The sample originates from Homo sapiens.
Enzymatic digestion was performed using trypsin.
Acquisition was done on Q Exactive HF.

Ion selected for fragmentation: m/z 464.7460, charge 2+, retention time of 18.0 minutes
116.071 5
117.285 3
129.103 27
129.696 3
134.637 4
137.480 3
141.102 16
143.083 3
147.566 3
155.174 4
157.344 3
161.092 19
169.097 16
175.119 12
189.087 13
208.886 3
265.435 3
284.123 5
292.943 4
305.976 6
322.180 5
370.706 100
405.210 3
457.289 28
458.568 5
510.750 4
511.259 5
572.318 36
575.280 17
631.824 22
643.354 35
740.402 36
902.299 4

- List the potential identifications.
  - TSPADGKPR [99%]

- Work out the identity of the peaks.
  175.119  y1
457.289  y4
572.318  y5
643.354  y6
322.180  y6^2
740.402  y7
370.706  y7^2
189.087  b2
161.092  a2
141.102  internal PA-28
169.097  internal PA
284.123  internal PAD